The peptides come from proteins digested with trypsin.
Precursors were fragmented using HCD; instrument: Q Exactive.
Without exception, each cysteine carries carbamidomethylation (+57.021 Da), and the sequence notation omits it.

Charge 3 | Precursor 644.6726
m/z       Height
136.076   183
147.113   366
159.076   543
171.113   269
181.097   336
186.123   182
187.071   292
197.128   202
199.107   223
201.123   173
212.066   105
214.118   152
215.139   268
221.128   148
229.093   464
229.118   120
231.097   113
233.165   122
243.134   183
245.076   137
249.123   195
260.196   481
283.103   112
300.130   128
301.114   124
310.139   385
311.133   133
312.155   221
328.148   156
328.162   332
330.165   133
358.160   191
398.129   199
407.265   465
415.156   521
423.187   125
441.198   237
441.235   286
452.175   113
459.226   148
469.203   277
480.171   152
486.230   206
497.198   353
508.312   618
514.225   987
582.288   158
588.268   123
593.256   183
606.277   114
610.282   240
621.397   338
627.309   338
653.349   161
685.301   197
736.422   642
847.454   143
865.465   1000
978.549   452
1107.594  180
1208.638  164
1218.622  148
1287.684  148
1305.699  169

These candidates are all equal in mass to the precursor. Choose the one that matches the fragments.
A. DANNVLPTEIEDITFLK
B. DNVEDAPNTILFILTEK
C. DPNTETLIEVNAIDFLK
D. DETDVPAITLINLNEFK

A, that is, DANNVLPTEIEDITFLK. b and y ions matched to peaks: 17 for A, 1 for B, 3 for C and 3 for D.

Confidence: 99%
Peaks accounted for: 147.113 = y1, 260.196 = y2, 407.265 = y3, 508.312 = y4, 621.397 = y5, 736.422 = y6, 865.465 = y7, 978.549 = y8, 1107.594 = y9, 1208.638 = y10, 1305.699 = y11, 653.349 = y11²⁺, 187.071 = b2, 301.114 = b3, 415.156 = b4, 514.225 = b5, 627.309 = b6, 847.454 = y7-H2O, 1287.684 = y11-H2O, 283.103 = b3-H2O, 398.129 = b4-NH3, 497.198 = b5-NH3, 610.282 = b6-NH3, 159.076 = a2, 486.230 = a5, 171.113 = internal PT-CO, 181.097 = internal PT-H2O, 186.123 = internal NV-CO, 197.128 = internal IT-H2O, 199.107 = internal PT, 201.123 = internal DI-CO, 214.118 = internal NV, 215.139 = internal IT, 221.128 = internal TF-CO, 229.093 = internal NN, 229.118 = internal DI, 231.097 = internal TE, 243.134 = internal EI, 245.076 = internal ED, 249.123 = internal TF, 300.130 = internal ANN, 310.139 = internal PTE-H2O, 312.155 = internal DIT-H2O, 328.148 = internal PTE, 328.162 = internal NNV, 330.165 = internal DIT, 358.160 = internal IED, 441.235 = internal LPTE, 685.301 = internal PTEIED